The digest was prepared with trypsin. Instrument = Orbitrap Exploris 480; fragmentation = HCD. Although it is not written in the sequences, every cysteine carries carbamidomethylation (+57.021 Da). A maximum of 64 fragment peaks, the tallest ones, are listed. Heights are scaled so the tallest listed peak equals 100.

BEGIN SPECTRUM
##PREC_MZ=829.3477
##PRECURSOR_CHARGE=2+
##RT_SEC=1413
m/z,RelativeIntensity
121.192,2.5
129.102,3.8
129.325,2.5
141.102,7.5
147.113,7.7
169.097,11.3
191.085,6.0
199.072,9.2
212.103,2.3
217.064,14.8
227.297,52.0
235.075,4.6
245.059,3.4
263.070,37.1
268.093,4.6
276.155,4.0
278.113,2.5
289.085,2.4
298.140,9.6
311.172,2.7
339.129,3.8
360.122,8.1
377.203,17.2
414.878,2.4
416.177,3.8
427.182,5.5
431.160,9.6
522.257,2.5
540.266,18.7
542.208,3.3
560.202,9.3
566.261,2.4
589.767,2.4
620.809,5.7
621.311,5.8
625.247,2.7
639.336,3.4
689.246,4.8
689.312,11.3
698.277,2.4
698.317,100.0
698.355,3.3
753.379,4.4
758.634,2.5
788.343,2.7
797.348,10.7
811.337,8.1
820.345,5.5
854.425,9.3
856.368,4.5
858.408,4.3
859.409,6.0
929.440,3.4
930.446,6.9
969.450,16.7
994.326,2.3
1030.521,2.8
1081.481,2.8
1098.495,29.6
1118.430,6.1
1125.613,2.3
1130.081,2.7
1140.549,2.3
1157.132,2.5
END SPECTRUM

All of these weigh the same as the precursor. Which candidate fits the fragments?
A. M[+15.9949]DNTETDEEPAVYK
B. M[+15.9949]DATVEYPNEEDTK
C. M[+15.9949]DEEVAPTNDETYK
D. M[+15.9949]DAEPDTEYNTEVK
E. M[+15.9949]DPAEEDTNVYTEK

E fits best. Matched ions (b and y): 3 for A, 3 for B, 5 for C, 6 for D and 16 for E.

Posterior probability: 99%
Peak assignments:
y1-H2O: 129.102
internal PA-CO: 141.102
y1: 147.113
internal PA: 169.097
b2-CH4SO: 199.072
a2: 235.075
b2-H2O: 245.059
b2: 263.070
y2: 276.155
internal PAE: 298.140
b3: 360.122
y3: 377.203
internal PAEE: 427.182
b4: 431.160
y4-H2O: 522.257
y4: 540.266
internal PAEED: 542.208
b5: 560.202
b6-CH4SO: 625.247
y5: 639.336
b6: 689.246
y12-H2O^2+: 689.312
y12^2+: 698.317
y6: 753.379
prec-CH4SO^2+: 797.348
prec-H2O^2+: 820.345
y7: 854.425
y8: 969.450
y9: 1098.495
b10: 1118.430